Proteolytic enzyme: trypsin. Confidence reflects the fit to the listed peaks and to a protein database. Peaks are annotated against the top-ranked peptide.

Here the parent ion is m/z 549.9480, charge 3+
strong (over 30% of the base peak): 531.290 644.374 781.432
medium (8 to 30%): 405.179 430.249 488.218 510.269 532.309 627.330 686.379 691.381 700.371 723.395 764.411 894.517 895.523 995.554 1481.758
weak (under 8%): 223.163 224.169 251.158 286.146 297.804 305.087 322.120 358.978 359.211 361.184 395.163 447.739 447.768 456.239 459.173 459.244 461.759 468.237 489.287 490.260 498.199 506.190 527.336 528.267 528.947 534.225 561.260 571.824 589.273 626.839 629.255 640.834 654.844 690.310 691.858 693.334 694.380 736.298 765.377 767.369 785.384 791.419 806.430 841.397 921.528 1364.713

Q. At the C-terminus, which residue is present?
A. R, that is, arginine.

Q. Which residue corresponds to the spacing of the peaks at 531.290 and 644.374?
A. That is a gap of 113.084, so it matches leucine or isoleucine (L/I) (residue mass 113.084).

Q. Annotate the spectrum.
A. y4 = 430.249, y5 +T = 531.290, y6 +I = 644.374, y7 +H = 781.432, y8 +I = 894.517, y8²⁺ = 447.768, y9 +T = 995.554, y10²⁺ +F = 571.824, y12²⁺ +EQ = 700.371, b4 = 506.190, y7-NH3 = 764.411, y9-H2O²⁺ = 489.287, y11-H2O²⁺ = 626.839, y11-NH3²⁺ = 627.330, y12-NH3²⁺ = 691.858, y13-NH3²⁺ = 765.377, b6-CH4SO = 690.310, b6-H2O = 736.298, int(EQF) = 405.179

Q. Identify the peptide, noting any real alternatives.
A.
1. TM[Oxidation]EQFTIHITASPR: confident

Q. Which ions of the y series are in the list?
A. y4, y5, y6, y7, y8, y9, y10 and y12.

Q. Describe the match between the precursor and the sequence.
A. m/z calculated: 549.9435. Resulting error: +8.2 ppm.

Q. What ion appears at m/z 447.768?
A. m/z 447.768 is identified as y8²⁺, representing the last 8 residues (IHITASPR), charge 2+.